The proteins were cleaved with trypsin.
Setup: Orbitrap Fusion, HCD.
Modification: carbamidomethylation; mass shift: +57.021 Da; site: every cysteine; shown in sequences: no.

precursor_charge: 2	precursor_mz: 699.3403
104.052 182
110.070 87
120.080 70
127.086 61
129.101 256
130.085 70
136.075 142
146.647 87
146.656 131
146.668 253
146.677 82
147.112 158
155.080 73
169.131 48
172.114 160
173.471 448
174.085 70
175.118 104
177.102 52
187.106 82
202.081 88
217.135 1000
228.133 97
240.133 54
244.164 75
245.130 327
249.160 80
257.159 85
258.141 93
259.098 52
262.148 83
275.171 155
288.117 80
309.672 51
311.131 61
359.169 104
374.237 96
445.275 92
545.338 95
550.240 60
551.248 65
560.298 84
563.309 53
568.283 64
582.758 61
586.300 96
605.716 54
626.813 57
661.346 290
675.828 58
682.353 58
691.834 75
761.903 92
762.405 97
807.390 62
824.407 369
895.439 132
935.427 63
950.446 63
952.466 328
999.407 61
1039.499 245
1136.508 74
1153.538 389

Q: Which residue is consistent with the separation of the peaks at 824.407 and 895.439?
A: Taking the difference yields 71.032, in agreement with alanine (A), residue mass 71.037.

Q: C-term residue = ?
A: K, lysine.

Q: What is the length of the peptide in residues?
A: Its length is 13 residues.

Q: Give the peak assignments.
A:
104.05 imm M
129.10 y1-H2O
130.09 y1-NH3
136.08 imm Y
147.11 y1
174.09 NS-CO internal
202.08 NS internal
217.14 a2
228.13 LN internal
245.13 b2
257.16 y2-H2O
258.14 y2-NH3
275.17 y2
288.12 TDA internal
359.17 b3
374.24 y3
445.28 y4
560.30 y5
661.35 y6
807.39 y7-NH3
824.41 y7
895.44 y8
952.47 y9
1039.50 y10
1136.51 y11-NH3
1153.54 y11

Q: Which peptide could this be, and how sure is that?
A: MLNSGAYTDAVQK
Match confidence: confident